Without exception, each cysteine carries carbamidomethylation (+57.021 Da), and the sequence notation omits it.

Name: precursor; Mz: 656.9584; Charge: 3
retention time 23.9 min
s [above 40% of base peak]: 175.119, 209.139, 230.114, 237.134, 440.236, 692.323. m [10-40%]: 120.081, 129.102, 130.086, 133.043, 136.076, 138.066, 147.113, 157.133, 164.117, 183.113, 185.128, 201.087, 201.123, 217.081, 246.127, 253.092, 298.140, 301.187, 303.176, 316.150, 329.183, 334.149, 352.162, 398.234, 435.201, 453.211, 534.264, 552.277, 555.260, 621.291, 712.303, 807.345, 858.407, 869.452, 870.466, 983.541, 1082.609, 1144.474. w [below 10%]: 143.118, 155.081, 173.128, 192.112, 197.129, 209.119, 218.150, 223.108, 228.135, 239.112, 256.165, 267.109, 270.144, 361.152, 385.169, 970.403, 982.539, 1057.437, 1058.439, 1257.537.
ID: HVDTVCISSYDHDHQR
Conf.: 99%
Monoisotopic mass: 1967.8544 Da
Precursor error: -0.5 ppm
Intensity explained: 58%
Cleavages seen: 14 of 15
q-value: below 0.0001
Protein: Xanthine-guanine phosphoribosyltransferase (gpt, B4EUU7)
Protein's organism: Proteus mirabilis
Annotation: 133.043 -> imm(C(cam)), 136.076 -> imm(Y), 173.128 -> int TV-CO, 175.119 -> y1, 183.113 -> int TV-H2O, 201.123 -> int TV, 209.139 -> a2, 217.081 -> int DT, 237.134 -> b2, 253.092 -> int DH, 298.140 -> int VDT-H2O, 303.176 -> y2, 316.150 -> int VDT, 334.149 -> b3-H2O, 352.162 -> b3, 361.152 -> int TVC, 435.201 -> b4-H2O, 440.236 -> y3, 453.211 -> b4, 534.264 -> b5-H2O, 552.277 -> b5, 555.260 -> y4, 692.323 -> y5, 712.303 -> b6, 807.345 -> y6, 970.403 -> y7, 1057.437 -> y8, 1058.439 -> y8+i, 1144.474 -> y9, 1257.537 -> y10

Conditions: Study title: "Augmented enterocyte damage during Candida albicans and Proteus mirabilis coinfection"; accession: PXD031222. Species in the dataset: Candida albicans and Proteus mirabilis HI4320. Sample details: strain: HI4320; medium: KBM cell culture medium; treatment: none (unconditioned medium); time: 5 h. The sample was digested using trypsin. Acquisition was done on Q Exactive HF.